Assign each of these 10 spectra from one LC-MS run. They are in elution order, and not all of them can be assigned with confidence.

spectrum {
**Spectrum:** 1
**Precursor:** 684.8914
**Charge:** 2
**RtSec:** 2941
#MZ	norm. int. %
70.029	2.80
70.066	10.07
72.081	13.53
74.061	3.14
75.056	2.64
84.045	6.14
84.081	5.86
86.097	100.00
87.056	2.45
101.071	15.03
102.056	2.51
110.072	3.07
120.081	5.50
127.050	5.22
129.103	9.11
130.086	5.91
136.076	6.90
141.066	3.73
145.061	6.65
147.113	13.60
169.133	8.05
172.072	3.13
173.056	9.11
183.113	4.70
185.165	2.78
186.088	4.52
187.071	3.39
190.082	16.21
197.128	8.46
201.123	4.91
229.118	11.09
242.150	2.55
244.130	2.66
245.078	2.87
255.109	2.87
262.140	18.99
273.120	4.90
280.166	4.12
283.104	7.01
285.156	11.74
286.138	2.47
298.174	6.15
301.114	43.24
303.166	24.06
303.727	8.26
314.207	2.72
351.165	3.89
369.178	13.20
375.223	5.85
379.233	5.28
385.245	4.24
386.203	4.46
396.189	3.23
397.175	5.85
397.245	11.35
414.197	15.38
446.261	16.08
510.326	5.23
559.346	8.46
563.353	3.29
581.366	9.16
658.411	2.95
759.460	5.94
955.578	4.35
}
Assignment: LN[Deamidated]GQPVTVIAIDK, 99%
Labelled peaks:
  86.097 immonium L/I
  301.114 internal-N[Deamidated]GQ
  262.140 y2
  446.261 y4
  414.197 b4
  101.071 immonium Q
  147.113 y1
  72.081 immonium V
  397.245 internal-PVTV
  229.118 b2
  70.066 immonium P
  581.366 internal-PVTVIA
  129.103 y1-H2O
  173.056 internal-N[Deamidated]G
  197.128 internal-PV
  559.346 y5
  169.133 internal-PV-CO
  145.061 internal-N[Deamidated]G-CO
  298.174 internal-PVT
  84.045 immonium Q-NH3
  759.460 y7
  130.086 y1-NH3
  84.081 immonium K-NH3
  375.223 y3
  397.175 b4-NH3
  510.326 internal-PVTVI
  201.123 a2
  186.088 internal-GQ
  386.203 a4
  955.578 y9
  385.245 internal-TVIA
  280.166 internal-PVT-H2O
  396.189 b4-H2O
  74.061 immonium T
  658.411 y6
  314.207 internal-TVI
  244.130 y2-H2O
  286.138 b3

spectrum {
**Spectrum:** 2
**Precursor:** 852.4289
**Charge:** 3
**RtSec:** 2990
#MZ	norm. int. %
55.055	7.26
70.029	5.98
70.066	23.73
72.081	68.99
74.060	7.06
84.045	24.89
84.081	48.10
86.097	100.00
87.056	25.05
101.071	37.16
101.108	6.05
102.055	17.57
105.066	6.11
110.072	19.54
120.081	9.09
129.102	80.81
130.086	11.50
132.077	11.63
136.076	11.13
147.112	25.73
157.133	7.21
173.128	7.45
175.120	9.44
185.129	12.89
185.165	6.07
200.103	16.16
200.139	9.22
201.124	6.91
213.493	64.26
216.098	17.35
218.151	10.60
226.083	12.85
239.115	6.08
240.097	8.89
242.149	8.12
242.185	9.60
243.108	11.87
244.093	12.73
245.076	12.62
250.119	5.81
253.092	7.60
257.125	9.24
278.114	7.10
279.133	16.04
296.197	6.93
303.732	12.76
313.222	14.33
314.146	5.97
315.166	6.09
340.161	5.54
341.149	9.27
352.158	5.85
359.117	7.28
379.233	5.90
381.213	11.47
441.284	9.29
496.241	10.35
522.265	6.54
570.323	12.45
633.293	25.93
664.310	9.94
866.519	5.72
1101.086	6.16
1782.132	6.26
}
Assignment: KLAQEN[Deamidated]GVDENQAALAGLVHDYAK, 65%; or KLAQENGVDEN[Deamidated]QAALAGLVHDYAK, 15%; or KLAQENGVDENQ[Deamidated]AALAGLVHDYAK, 5%
Labelled peaks for the leading candidate:
  86.097 immonium L/I
  129.102 y1-H2O
  72.081 immonium V
  84.081 immonium K-NH3
  101.071 immonium Q
  633.293 y5
  147.112 y1
  87.056 immonium N
  84.045 immonium E-H2O
  110.072 immonium H
  102.055 immonium E
  313.222 b3
  570.323 b5
  130.086 y1-NH3
  381.213 y3
  136.076 immonium Y
  218.151 y2
  496.241 y4
  664.310 b12^2+
  242.185 b2
  441.284 b4
  200.139 y2-H2O
  242.149 internal-LAG
  359.117 internal-DEN
  74.060 y1^2+
  296.197 b3-NH3
  201.124 y2-NH3
  101.108 a1
  314.146 internal-NQA
  352.158 internal-VHD

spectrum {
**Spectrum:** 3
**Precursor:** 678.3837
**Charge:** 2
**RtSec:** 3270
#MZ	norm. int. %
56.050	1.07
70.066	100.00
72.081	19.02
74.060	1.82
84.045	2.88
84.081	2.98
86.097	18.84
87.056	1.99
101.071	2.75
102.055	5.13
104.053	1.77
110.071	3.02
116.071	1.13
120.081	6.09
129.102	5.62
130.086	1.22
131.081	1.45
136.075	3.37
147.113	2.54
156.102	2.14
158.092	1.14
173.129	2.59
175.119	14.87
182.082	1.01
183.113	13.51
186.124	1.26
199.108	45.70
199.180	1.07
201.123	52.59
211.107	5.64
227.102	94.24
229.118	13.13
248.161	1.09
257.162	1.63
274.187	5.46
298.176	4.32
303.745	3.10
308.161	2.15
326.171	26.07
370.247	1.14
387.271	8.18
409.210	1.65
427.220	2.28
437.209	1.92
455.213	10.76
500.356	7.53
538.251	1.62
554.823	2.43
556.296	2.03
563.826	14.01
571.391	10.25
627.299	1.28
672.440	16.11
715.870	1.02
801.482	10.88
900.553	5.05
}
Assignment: EVPEVETALLVR picked at isotope +1, 99%
Labelled peaks:
  70.066 immonium P
  227.102 internal-PE
  201.123 a2
  199.108 internal-PE-CO
  326.171 b3
  72.081 immonium V
  86.097 immonium L/I
  672.440 y6
  175.119 y1
  563.826 y10^2+
  229.118 b2
  801.482 y7
  455.213 b4
  571.391 y5
  387.271 y3
  500.356 y4
  211.107 b2-H2O
  274.187 y2
  102.055 a1
  900.553 y8
  298.176 a3
  84.045 immonium E-H2O
  554.823 y10-H2O^2+
  427.220 a4
  308.161 b3-H2O
  74.060 immonium T
  257.162 y2-NH3
  627.299 internal-PEVETA
  370.247 y3-NH3
  158.092 y1-NH3

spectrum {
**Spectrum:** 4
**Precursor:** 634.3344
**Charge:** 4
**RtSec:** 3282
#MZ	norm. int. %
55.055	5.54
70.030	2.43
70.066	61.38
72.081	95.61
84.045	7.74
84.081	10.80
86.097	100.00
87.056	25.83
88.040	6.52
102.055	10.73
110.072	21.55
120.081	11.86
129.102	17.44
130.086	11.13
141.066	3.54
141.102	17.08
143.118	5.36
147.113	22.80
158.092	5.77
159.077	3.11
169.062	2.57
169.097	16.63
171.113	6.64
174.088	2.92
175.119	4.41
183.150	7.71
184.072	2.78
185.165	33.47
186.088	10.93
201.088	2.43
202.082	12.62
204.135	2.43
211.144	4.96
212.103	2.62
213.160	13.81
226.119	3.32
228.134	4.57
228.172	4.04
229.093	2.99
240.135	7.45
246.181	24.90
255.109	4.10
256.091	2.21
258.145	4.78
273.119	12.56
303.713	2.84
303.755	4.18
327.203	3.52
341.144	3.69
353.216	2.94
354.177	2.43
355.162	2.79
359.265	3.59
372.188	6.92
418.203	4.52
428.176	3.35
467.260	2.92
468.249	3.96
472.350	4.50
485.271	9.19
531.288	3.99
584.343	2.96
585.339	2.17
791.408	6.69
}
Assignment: VLNSAVANAENNFSLDREDLIVK picked at isotope +3, 80%
Labelled peaks:
  86.097 immonium L/I
  72.081 immonium V
  185.165 a2
  87.056 immonium N
  246.181 y2
  147.113 y1
  129.102 y1-H2O
  213.160 b2
  202.082 internal-NS
  273.119 internal-NSA
  120.081 immonium F
  130.086 y1-NH3
  186.088 internal-AN
  84.081 immonium K-NH3
  102.055 immonium E
  485.271 b5
  84.045 immonium E-H2O
  240.135 internal-SAV-H2O
  372.188 internal-NSAV
  171.113 internal-AV
  88.040 immonium D
  158.092 internal-AN-CO
  143.118 internal-AV-CO
  258.145 internal-SAV
  228.134 internal-LN
  472.350 y4
  255.109 internal-NSA-H2O
  228.172 y2-H2O
  468.249 b5-NH3
  359.265 y3
  141.066 internal-SA-H2O
  327.203 b3
  159.077 internal-SA
  229.093 internal-NN
  584.343 b6
  174.088 internal-NS-CO
  467.260 b5-H2O
  184.072 internal-NS-H2O
  201.088 internal-AE

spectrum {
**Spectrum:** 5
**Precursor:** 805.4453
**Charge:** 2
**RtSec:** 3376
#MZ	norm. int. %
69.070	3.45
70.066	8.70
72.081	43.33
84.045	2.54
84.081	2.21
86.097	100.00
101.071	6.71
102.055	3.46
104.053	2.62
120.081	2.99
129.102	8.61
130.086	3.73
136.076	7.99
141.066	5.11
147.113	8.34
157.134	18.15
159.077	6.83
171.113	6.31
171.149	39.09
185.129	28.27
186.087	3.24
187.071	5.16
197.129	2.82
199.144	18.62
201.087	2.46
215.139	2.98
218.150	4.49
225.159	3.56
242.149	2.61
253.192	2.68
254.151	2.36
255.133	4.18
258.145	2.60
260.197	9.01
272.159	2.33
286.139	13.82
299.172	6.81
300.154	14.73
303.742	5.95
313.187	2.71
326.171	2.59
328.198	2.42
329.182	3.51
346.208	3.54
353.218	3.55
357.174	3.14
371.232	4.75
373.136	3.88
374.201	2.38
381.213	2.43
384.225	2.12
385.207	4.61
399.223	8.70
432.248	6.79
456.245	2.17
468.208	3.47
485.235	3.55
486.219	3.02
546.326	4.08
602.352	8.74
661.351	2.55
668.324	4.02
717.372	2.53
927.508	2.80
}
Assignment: VVN[Deamidated]ALGQPIDGLGDLK, 50%; or VVNALGQ[Deamidated]PIDGLGDLK, 20%; or VVNALGQPIDGLGDLK picked at isotope +1, 5%
Labelled peaks for the leading candidate:
  86.097 immonium L/I
  72.081 immonium V
  171.149 a2
  185.129 internal-AL
  199.144 b2
  157.134 internal-AL-CO
  300.154 internal-N[Deamidated]AL
  286.139 internal-VN[Deamidated]A
  260.197 y2
  602.352 y6
  399.223 internal-VN[Deamidated]AL
  70.066 immonium P
  129.102 y1-H2O
  147.113 y1
  159.077 internal-N[Deamidated]A-CO
  299.172 internal-LGQ
  432.248 y4
  101.071 immonium Q
  171.113 internal-LG
  187.071 internal-N[Deamidated]A
  385.207 b4
  130.086 y1-NH3
  186.087 internal-GQ
  357.174 internal-N[Deamidated]ALG
  927.508 y9
  242.149 internal-ALG
  326.171 internal-PID
  84.045 immonium Q-NH3
  717.372 y7
  84.081 immonium K-NH3

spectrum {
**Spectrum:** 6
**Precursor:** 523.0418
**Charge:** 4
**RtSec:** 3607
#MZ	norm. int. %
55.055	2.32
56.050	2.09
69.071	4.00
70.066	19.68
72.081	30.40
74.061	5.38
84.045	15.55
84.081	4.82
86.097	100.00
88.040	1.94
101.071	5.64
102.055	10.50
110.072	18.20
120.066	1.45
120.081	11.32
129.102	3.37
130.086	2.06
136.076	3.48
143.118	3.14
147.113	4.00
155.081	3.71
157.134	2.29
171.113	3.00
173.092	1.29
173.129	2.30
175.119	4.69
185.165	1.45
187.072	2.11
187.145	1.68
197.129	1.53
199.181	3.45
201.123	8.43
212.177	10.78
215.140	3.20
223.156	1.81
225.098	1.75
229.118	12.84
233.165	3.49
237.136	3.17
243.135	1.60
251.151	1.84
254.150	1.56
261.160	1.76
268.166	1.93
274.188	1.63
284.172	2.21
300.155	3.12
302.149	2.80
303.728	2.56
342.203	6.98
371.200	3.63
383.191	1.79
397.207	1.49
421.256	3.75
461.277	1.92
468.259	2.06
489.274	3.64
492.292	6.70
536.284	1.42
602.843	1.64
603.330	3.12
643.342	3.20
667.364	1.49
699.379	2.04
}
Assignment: VEIFPGIEGLVHVSQISHK, 99%
Labelled peaks:
  86.097 immonium L/I
  72.081 immonium V
  70.066 immonium P
  110.072 immonium H
  84.045 immonium E-H2O
  229.118 b2
  120.081 immonium F
  102.055 immonium E
  201.123 a2
  342.203 b3
  101.071 immonium Q
  74.061 y1^2+
  84.081 immonium K-NH3
  147.113 y1
  155.081 internal-PG
  489.274 b4
  371.200 y3
  233.165 internal-IF-CO
  129.102 y1-H2O
  215.140 internal-EI-CO
  643.342 b6
  237.136 internal-VH
  143.118 internal-GI-CO
  300.155 internal-GIE
  171.113 internal-GI
  302.149 internal-FPG
  284.172 y2
  187.072 internal-EG
  130.086 y1-NH3
  468.259 y8^2+
  699.379 y6
  268.166 internal-PGI
  461.277 a4
  261.160 internal-IF
  225.098 internal-SH
  602.843 y11^2+
  243.135 internal-EI
  667.364 y12^2+
  397.207 internal-PGIE

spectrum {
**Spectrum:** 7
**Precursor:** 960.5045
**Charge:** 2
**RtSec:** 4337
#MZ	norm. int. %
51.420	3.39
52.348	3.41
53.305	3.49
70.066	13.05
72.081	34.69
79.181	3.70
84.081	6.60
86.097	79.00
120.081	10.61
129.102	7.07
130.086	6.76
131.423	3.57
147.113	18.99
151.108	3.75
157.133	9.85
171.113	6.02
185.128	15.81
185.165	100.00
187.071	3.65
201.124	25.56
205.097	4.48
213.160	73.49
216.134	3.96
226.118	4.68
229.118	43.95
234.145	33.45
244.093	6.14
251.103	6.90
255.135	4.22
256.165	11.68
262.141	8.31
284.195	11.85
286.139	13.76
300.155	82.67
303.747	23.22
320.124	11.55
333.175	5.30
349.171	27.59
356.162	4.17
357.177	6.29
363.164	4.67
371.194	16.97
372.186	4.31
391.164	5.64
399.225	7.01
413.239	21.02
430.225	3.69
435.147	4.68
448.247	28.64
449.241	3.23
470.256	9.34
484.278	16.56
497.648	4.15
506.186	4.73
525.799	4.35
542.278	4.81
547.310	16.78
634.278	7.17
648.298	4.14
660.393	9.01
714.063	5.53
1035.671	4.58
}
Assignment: LVADGFDGLEEILVVDSK picked at isotope +1, 99%
Labelled peaks:
  185.165 a2
  300.155 internal-GLE
  86.097 immonium L/I
  213.160 b2
  72.081 immonium V
  234.145 y2
  349.171 y3
  147.113 y1
  547.310 y5
  286.139 internal-VAD
  284.195 b3
  320.124 internal-DGF
  120.081 immonium F
  660.393 y6
  129.102 y1-H2O
  399.225 b4
  130.086 y1-NH3
  84.081 immonium K-NH3
  244.093 internal-ADG
  171.113 internal-VA
  391.164 internal-ADGF
  205.097 internal-GF
  216.134 y2-H2O
  430.225 y4-H2O
  187.071 internal-AD

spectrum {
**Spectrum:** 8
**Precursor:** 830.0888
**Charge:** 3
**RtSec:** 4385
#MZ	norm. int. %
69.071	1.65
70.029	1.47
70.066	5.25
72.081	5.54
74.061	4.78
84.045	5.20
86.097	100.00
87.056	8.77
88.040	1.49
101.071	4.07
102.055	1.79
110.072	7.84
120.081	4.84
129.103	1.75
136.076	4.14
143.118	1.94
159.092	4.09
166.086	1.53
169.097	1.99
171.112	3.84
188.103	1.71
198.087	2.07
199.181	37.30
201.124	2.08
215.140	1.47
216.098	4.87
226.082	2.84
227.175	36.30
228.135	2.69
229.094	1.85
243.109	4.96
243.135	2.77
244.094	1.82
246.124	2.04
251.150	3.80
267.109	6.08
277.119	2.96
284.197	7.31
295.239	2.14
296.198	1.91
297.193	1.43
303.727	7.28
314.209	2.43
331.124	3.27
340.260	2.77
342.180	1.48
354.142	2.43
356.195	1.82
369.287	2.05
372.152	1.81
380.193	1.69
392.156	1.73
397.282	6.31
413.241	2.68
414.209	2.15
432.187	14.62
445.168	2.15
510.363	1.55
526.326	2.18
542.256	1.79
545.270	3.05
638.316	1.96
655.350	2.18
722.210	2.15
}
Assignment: LLIGLENQLNTNDLNNYLHEF picked at isotope +1, 75%
Labelled peaks:
  86.097 immonium L/I
  199.181 a2
  227.175 b2
  432.187 y3
  87.056 immonium N
  110.072 immonium H
  284.197 internal-LIG
  397.282 b4
  267.109 internal-HE
  84.045 immonium E-H2O
  243.109 internal-NQ
  216.098 internal-NT
  120.081 immonium F
  74.061 immonium T
  136.076 immonium Y
  101.071 immonium Q
  171.112 internal-IG
  251.150 internal-LH
  331.124 internal-TND
  545.270 y4
  277.119 y2-H2O
  226.082 internal-EN-H2O
  243.135 internal-LE
  340.260 b3
  228.135 internal-LN
  413.241 internal-IGLE
  354.142 internal-ENQ-H2O
  445.168 internal-NTND
  198.087 internal-NT-H2O
  369.287 a4
  143.118 internal-IG-CO
  229.094 internal-NN
  356.195 internal-NQL
  244.094 internal-EN
  372.152 internal-ENQ
  102.055 immonium E
  392.156 internal-NNY
  188.103 internal-NT-CO
  380.193 internal-LHE
  510.363 b5
  166.086 y1
  88.040 immonium D
  342.180 internal-LNN
  215.140 internal-LE-CO

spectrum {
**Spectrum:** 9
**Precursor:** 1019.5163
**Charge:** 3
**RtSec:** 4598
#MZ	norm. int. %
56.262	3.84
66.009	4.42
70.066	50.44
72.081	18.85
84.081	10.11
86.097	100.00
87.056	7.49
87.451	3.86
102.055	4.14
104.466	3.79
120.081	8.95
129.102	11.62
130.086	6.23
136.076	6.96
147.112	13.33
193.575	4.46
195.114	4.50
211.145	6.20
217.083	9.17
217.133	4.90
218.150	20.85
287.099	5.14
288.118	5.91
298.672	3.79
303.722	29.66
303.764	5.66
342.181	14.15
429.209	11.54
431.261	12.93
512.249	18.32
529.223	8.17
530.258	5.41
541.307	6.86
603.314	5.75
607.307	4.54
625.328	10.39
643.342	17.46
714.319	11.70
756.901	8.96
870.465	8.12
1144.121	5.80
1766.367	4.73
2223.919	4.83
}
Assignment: SEATDWVIDGNELIPPFSTIPGLGDNVAK picked at isotope +1, 90%
Labelled peaks:
  86.097 immonium L/I
  70.066 immonium P
  218.150 y2
  72.081 immonium V
  643.342 internal-PPFSTI
  342.181 internal-PPF
  147.112 y1
  431.261 y4
  129.102 y1-H2O
  84.081 immonium K-NH3
  217.083 b2
  756.901 y15^2+
  120.081 immonium F
  870.465 y9
  87.056 immonium N
  130.086 y1-NH3
  211.145 internal-IP
  288.118 b3
  603.314 y6
  530.258 internal-PPFST
  287.099 internal-DGN
  195.114 internal-PP
  102.055 immonium E

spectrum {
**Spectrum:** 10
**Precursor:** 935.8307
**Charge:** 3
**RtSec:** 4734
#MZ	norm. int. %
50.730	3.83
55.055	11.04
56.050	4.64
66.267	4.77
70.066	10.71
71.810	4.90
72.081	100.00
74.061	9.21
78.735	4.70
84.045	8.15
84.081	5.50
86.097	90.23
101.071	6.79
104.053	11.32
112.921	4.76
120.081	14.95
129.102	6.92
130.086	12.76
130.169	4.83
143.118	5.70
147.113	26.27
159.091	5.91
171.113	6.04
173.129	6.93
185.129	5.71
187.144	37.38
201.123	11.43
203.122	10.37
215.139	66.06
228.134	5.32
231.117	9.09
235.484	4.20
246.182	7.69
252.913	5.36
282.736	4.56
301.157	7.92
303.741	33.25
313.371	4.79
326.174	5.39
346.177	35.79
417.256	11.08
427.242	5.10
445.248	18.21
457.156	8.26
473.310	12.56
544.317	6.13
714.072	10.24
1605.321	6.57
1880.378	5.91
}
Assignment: TIMVVTPDEDLVAVVTTGDFEVNLVK picked at isotope +1, 90%
Labelled peaks:
  72.081 immonium V
  86.097 immonium L/I
  215.139 b2
  187.144 a2
  346.177 b3
  147.113 y1
  445.248 b4
  120.081 immonium F
  130.086 y1-NH3
  473.310 y4
  201.123 internal-VT
  104.053 immonium M
  417.256 a4
  70.066 immonium P
  203.122 internal-MV-CO
  74.061 y1^2+
  231.117 internal-MV
  457.156 internal-PDED
  84.045 immonium E-H2O
  246.182 y2
  173.129 internal-VT-CO
  129.102 y1-H2O
  544.317 b5
  171.113 internal-VA
  143.118 internal-VA-CO
  84.081 immonium K-NH3
  228.134 internal-NL
  427.242 b4-H2O

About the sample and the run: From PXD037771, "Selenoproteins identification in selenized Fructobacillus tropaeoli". Sample: Fructobacillus tropaeoli. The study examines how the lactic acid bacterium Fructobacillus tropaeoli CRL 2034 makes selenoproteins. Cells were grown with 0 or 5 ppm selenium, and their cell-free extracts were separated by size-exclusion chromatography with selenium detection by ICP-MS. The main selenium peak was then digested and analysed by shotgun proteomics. Cell-free extract separated by SEC (Superdex 200) with ICP-MS detection of Se; main peak collected, reduced (DTT), alkylated (iodoacetamide), trypsin digested on filter; nanoLC C18 90 min gradient, Q Exactive HF MS/MS. Recorded for this sample: strain: CRL 2034; material: cell-free extract; medium: MRSf; time: 24 h growth; extract: size-exclusion chromatography selenium peak fraction, trypsin digest. Protein digestion was performed with trypsin. Spectra were acquired by HCD fragmentation; the instrument was Q Exactive HF.